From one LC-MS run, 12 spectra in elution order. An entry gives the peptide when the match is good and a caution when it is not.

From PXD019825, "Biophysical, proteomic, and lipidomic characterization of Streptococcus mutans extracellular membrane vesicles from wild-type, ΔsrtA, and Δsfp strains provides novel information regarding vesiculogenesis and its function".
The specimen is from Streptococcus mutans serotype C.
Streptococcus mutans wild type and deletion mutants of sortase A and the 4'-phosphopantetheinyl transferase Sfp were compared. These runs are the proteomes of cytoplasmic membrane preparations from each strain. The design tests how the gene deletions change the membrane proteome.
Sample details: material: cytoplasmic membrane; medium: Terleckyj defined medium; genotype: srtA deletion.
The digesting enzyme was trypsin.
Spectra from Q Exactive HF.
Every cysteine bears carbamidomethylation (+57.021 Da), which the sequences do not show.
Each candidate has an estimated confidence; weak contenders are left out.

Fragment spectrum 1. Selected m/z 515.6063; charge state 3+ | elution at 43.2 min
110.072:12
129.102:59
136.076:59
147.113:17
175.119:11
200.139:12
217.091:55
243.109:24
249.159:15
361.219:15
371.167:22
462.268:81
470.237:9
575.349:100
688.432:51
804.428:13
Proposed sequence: NQQVGNSEIITSVR (confidence 0.99)
Formula: C63H109N21O24 | Explained intensity: 56% | Bonds covered: 8 of 13 | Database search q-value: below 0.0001 | Measured neutral mass: 1543.797 Da | Residues whose order the peaks leave open: N1-Q2, G5-E8, S12-V13
Fragment assignments: y1 at 175.119; b2 at 243.109; y3 at 361.219; b3 at 371.167; y4 at 462.268; b4 at 470.237; y5 at 575.349; y6 at 688.432

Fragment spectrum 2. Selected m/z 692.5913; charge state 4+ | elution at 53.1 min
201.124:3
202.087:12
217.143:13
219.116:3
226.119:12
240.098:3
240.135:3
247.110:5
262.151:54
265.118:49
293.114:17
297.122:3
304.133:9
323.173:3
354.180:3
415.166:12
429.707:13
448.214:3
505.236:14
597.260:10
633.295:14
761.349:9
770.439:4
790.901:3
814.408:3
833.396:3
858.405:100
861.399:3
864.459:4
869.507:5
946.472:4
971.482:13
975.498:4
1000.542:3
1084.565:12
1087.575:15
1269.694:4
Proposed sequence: YEQGVM[Oxidation]VSMVDKDGKLIPQQGADSR (confidence 0.50); or YEQGVMVSM[Oxidation]VDKDGKLIPQQGADSR (confidence 0.40)
The site of the modification is ambiguous.
From protein: Sua5/YciO/YrdC/YwlC family protein (IGS65_001690, A0AAX1K366) | Measured neutral mass: 2766.336 Da
Fragment assignments, taking the likeliest candidate: VM[Oxidation]-CO internal at 219.116; PQ internal at 226.119; VM[Oxidation] internal at 247.110; y2 at 262.151; a2 at 265.118; b2 at 293.114; GVM[Oxidation] internal at 304.133; y8++ at 429.707; y4 at 448.214; y5 at 505.236; PQQGAD internal at 597.260; y6 at 633.295; y7 at 761.349; b15-H2O++ at 833.396; y8 at 858.405; b17-H2O++ at 946.472; y9 at 971.482; y10 at 1084.565; y12 at 1269.694

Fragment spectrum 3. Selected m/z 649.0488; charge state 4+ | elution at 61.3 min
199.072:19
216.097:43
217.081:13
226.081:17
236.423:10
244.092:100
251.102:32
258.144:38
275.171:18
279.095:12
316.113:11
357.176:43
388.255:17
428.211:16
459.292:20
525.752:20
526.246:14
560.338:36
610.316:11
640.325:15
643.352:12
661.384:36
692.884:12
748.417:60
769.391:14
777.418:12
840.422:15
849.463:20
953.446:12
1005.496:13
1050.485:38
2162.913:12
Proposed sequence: NEIASESYDEAKDEYTSTTALQK (confidence 0.90)
Formula: C109H169N27O46 | Explained intensity: 73% | Bonds covered: 10 of 22 | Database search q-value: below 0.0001 | From protein: Large ribosomal subunit protein bL17 (rplQ, Q8DS37) | Measured neutral mass: 2592.166 Da | Residues whose order the peaks leave open: N1-E2, S5-Y15, Q22-K23
Fragment assignments: SE-H2O internal at 199.072; a2 at 216.097; SE internal at 217.081; b2-H2O at 226.081; b2 at 244.092; SY internal at 251.102; y2-NH3 at 258.144; y2 at 275.171; YD internal at 279.095; DEA internal at 316.113; b3 at 357.176; y3 at 388.255; b4 at 428.211; y4 at 459.292; y5 at 560.338; y6 at 661.384; y7 at 748.417; y8 at 849.463

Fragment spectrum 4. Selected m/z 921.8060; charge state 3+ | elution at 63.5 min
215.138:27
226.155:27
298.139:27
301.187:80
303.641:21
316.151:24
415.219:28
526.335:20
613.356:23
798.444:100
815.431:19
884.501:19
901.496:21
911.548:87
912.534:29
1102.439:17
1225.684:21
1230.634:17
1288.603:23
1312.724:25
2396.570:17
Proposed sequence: DSIVLKEVSSDDYSGGTVIGQSPKPGK (confidence 0.90)
Formula: C119H195N31O44 | Explained intensity: 75% | Bonds covered: 11 of 26 | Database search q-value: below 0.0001 | From protein: Serine/threonine-protein kinase StkP (pknB, A0AAX1K050) | Measured neutral mass: 2762.396 Da | Residues whose order the peaks leave open: D1-I3, L5-V8, S9-D12, G15-V18, G20-Q21, P23-K24, P25-K27
Fragment assignments: PK internal at 226.155; b3-H2O at 298.139; y3 at 301.187; b3 at 316.151; b4 at 415.219; y5 at 526.335; y6 at 613.356; y8 at 798.444; b8 at 884.501; y9 at 911.548; y13 at 1225.684; b12 at 1288.603; y14 at 1312.724

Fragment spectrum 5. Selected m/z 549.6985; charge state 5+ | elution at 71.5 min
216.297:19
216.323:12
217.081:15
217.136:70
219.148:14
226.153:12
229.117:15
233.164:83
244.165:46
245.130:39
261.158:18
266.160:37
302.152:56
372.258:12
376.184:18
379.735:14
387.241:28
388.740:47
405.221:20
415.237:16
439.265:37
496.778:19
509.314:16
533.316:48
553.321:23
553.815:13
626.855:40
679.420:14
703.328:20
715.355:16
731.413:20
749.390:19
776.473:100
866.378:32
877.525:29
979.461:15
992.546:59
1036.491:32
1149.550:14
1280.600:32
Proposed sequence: IMGIYTTDKEQIVFIDTPGIHKPK (confidence 0.99)
Formula: C126H202N30O36S | Explained intensity: 80% | Bonds covered: 13 of 23 | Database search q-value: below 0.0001 | From protein: GTPase Era (era, P37214) | Measured neutral mass: 2743.456 Da | Residues whose order the peaks leave open: I1-M2, Y5-Q11, I12-V13, G19-I20, P23-K24
Fragment assignments: TD internal at 217.081; a2 at 217.136; y2-H2O at 226.153; ID internal at 229.117; FI-CO internal at 233.164; y2 at 244.165; b2 at 245.130; FI internal at 261.158; HK internal at 266.160; b3 at 302.152; y3 at 372.258; FID internal at 376.184; a4 at 387.241; y7++ at 388.740; PGIH internal at 405.221; b4 at 415.237; y8++ at 439.265; y9++ at 496.778; y4 at 509.314; PGIHK internal at 533.316; y10++ at 553.321; y11++ at 626.855; y6 at 679.420; y7 at 776.473; y8 at 877.525; y9 at 992.546; b11 at 1280.600

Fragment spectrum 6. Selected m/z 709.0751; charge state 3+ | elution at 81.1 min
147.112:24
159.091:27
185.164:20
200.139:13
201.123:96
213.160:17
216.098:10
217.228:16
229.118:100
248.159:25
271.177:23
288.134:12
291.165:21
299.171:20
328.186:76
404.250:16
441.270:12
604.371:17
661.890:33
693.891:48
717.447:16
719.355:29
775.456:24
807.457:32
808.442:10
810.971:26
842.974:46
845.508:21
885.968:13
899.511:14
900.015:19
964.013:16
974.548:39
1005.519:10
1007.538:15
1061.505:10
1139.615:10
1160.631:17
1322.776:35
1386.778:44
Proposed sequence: DIVIAGGIPATSRPVLM[Oxidation]GITK (confidence 0.90)
Formula: C94H165N25O28S | Explained intensity: 66% | Bonds covered: 7 of 20 | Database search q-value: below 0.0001 | From protein: DNA-directed RNA polymerase subunit beta' (rpoC, Q8DS47) | Measured neutral mass: 2124.203 Da | Residues whose order the peaks leave open: D1-I2, G6-I8, P9-I19
Fragment assignments: y1 at 147.112; IV-CO internal at 185.164; a2 at 201.123; IV internal at 213.160; b2 at 229.118; y2 at 248.159; IAGG internal at 299.171; b3 at 328.186; b4 at 441.270; y13-CH4SO++ at 661.890; y13++ at 693.891; y16-CH4SO++ at 775.456; y16++ at 807.457; y17-CH4SO++ at 810.971; y17++ at 842.974; y18++ at 899.511; y18++ isotope at 900.015; y13-CH4SO at 1322.776; y13 at 1386.778

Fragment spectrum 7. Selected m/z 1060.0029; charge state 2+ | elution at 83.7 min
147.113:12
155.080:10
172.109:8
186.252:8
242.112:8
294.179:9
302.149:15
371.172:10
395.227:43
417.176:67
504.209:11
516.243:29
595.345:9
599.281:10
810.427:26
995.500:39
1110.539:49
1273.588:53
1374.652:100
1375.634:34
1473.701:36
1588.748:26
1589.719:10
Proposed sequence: AASPGFDVTYDNATNTVTFK (confidence 0.99)
Formula: C94H139N23O33 | Explained intensity: 85% | Bonds covered: 11 of 19 | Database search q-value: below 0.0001 | Measured neutral mass: 2117.991 Da | Residues whose order the peaks leave open: A1-F6, N12-A13, T14-N15, T16-V17
Fragment assignments: y1 at 147.113; PG internal at 155.080; SPG internal at 242.112; y2 at 294.179; PGF internal at 302.149; y3 at 395.227; PGFD internal at 417.176; PGFDV internal at 516.243; y5 at 595.345; y7 at 810.427; y9 at 995.500; y10 at 1110.539; y11 at 1273.588; y12 at 1374.652; y13 at 1473.701; y14 at 1588.748

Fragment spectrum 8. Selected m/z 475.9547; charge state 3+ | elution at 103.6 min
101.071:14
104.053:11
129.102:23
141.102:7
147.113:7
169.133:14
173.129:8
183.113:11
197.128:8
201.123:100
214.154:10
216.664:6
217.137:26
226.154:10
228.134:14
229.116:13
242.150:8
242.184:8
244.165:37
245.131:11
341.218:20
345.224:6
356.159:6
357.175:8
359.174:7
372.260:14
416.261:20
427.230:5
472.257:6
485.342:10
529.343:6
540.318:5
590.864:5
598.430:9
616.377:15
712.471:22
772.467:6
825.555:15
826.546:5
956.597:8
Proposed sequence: DLQLMINLLKPK (confidence 0.99)
Formula: C65H116N16O17S | Explained intensity: 76% | Bonds covered: 10 of 11 | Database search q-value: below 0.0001 | From protein: Ribonuclease J (rnj, A0AAX1K353) | Measured neutral mass: 1424.842 Da | Residues whose order the peaks leave open: D1-L2
Fragment assignments: immonium Q at 101.071; immonium M at 104.053; y1-H2O at 129.102; y1 at 147.113; a2 at 201.123; LQ-CO internal at 214.154; LM-CO internal at 217.137; y2-H2O at 226.154; IN internal at 228.134; b2 at 229.116; LQ internal at 242.150; LK internal at 242.184; y2 at 244.165; LM internal at 245.131; INL internal at 341.218; b3 at 357.175; MIN internal at 359.174; y3 at 372.260; LMIN internal at 472.257; y4 at 485.342; y10-NH3++ at 590.864; y5 at 598.430; y6 at 712.471; y7 at 825.555; y8 at 956.597

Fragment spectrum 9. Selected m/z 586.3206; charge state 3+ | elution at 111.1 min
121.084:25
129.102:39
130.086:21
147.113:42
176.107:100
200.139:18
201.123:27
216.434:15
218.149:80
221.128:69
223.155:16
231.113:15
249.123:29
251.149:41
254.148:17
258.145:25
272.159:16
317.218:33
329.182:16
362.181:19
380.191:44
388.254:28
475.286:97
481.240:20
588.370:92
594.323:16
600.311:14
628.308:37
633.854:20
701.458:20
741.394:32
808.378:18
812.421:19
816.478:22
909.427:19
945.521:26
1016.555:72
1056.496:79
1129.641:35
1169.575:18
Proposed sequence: FTELHLAEDILSAVAK (confidence 0.99)
Formula: C80H129N19O25 | Explained intensity: 86% | Bonds covered: 13 of 15 | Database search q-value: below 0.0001 | Measured neutral mass: 1755.940 Da | Residues whose order the peaks leave open: F1-T2, E3-L4
Fragment assignments: y1-H2O at 129.102; y1-NH3 at 130.086; y1 at 147.113; y2-H2O at 200.139; y2-NH3 at 201.123; y2 at 218.149; a2 at 221.128; LH-CO internal at 223.155; b2-H2O at 231.113; b2 at 249.123; LH internal at 251.149; LSA-H2O internal at 254.148; SAV internal at 258.145; LSA internal at 272.159; y3 at 317.218; SAVA internal at 329.182; ELH-H2O internal at 362.181; ELH internal at 380.191; y4 at 388.254; y5 at 475.286; TELH internal at 481.240; y6 at 588.370; a5 at 600.311; b5 at 628.308; y12++ at 633.854; y7 at 701.458; b6 at 741.394; b7 at 812.421; y8 at 816.478; y9 at 945.521; y10 at 1016.555; b9 at 1056.496; y11 at 1129.641; b10 at 1169.575

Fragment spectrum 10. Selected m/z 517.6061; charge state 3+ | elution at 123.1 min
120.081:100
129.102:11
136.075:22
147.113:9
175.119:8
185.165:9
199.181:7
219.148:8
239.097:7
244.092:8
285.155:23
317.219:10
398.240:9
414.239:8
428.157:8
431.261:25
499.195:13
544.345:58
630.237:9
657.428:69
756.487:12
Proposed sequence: MSWDGAFVILNGLK (confidence 0.90)
Formula: C72H111N17O19S | Explained intensity: 78% | Bonds covered: 5 of 13 | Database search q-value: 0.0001 | From protein: RIP metalloprotease (IGS65_009450, A0AAX1K2A9) | Measured neutral mass: 1549.796 Da | Residues whose order the peaks leave open: M1-V8, G12-L13
Fragment assignments: immonium F at 120.081; y1-H2O at 129.102; y1 at 147.113; DGA internal at 244.092; LNG internal at 285.155; y3 at 317.219; ILNG internal at 398.240; y4-NH3 at 414.239; y4 at 431.261; y5 at 544.345; b6-H2O at 630.237; y6 at 657.428

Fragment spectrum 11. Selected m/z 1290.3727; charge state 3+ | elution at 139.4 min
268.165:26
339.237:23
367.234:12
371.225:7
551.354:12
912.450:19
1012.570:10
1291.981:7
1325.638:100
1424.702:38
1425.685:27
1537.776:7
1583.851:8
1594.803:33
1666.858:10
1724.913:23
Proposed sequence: TVGIIGEDKVAGSIEIAAPLGVLAGIVPTTNPTSTTMFK (confidence 0.60)
Measured neutral mass: 3868.096 Da
Fragment assignments: PLG internal at 268.165; PLGV internal at 367.234; b4 at 371.225; PLGVLA internal at 551.354; y8 at 912.450; b10 at 1012.570; y12 at 1325.638; y13 at 1424.702; y14 at 1537.776; y15 at 1594.803; b18 at 1724.913

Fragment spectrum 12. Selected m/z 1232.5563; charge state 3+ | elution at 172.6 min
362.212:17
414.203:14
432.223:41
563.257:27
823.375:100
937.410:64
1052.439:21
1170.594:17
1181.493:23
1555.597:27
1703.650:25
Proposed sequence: EVNAESALKEVTDM[Oxidation]FVTLFENMEDNPYMQER (confidence 0.85); or EVNAESALKEVTDMFVTLFENM[Oxidation]EDNPYMQER (confidence 0.05)
The site of the modification is ambiguous.
Formula: C158H243N39O57S3 | Explained intensity: 89% | Bonds covered: 9 of 30 | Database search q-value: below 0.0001 | From protein: Phosphoenolpyruvate-protein phosphotransferase (ptsI, P45595) | Measured neutral mass: 3694.647 Da | Residues whose order the peaks leave open: E1-A4, E5-V11, T12-F19, E20-M22, P26-Y27, Q29-R31
Fragment assignments, taking the likeliest candidate: b4 at 414.203; y3 at 432.223; y4 at 563.257; y6 at 823.375; y7 at 937.410; y8 at 1052.439; b11 at 1170.594; y9 at 1181.493; y12 at 1555.597